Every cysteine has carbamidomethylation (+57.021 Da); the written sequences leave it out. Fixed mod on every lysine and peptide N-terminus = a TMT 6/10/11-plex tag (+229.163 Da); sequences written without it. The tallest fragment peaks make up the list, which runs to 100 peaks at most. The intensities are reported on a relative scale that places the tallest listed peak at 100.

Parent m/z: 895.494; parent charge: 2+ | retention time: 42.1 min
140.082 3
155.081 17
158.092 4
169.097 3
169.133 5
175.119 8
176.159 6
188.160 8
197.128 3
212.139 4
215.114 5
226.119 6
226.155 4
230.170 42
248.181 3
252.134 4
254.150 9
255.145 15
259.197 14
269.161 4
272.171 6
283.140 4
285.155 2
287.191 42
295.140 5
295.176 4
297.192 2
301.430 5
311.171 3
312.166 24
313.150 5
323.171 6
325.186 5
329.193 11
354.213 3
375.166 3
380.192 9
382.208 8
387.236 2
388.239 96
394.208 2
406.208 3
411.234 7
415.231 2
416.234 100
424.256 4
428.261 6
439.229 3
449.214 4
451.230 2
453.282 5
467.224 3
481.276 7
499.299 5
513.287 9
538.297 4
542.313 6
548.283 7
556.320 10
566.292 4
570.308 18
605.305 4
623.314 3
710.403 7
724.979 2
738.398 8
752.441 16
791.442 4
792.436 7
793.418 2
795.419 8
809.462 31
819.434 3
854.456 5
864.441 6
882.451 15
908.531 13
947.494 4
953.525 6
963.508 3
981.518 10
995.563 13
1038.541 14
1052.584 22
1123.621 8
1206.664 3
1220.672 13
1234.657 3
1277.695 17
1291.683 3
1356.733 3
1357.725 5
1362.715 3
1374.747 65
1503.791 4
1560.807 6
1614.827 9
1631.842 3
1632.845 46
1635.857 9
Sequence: GEPGPAGSVGPVGAVGPR (very high)
Modified residues: only the fixed ones; Formula: C75[13C]4H129N22[15N]O24; Theoretical neutral mass: 1788.9685 Da; Matched intensity: 81%; Backbone bonds with an ion: 16 of 17; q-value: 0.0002; From protein: Collagen alpha-2(I) chain (Col1a2, Q01149); Position in protein: 985-1002; Taxon: Mus musculus; Precursor neutral mass: 1788.973 Da; Order taken from the database: P11-V12
Peak identities: 155.081 int. PG, 158.092 y1-NH3, 169.097 int. PA, 169.133 int. PV-CO, 175.119 y1, 197.128 int. PV, 226.119 int. GPA, 230.170 tag ion, 252.134 int. PGP, 254.150 int. VGP, 255.145 y2-NH3, 259.197 a1, 272.171 y2, 283.140 int. GPAG, 285.155 int. GAVG, 287.191 b1, 311.171 int. GPVG, 312.166 y3-NH3, 313.150 int. PAGS, 323.171 int. PGPA, 325.186 int. PVGA, 329.193 y3, 380.192 int. PGPAG, 388.239 a2, 411.234 y4-NH3, 416.234 b2, 424.256 int. PVGAV, 428.261 y4, 467.224 int. PGPAGS, 481.276 int. PVGAVG, 499.299 y5, 513.287 b3, 542.313 a4, 556.320 y6, 570.308 b4, 710.403 a6, 738.398 b6, 752.441 y8, 792.436 y9-NH3, 795.419 b7, 809.462 y9, 854.456 a8, 864.441 b8-H2O, 882.451 b8, 908.531 y10, 953.525 a9, 963.508 b9-H2O, 981.518 b9, 995.563 y11, 1038.541 b10, 1052.584 y12, 1123.621 y13, 1206.664 a12, 1220.672 y14, 1234.657 b12, 1277.695 y15, 1291.683 b13, 1356.733 y16-H2O, 1357.725 y16-NH3, 1362.715 b14, 1374.747 y16, 1503.791 y17

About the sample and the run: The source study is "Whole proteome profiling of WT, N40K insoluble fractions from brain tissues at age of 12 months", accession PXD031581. Species: Mus musculus. Proteolytic enzyme: trypsin. Instrument used: Q Exactive HF. Fragmentation used: HCD.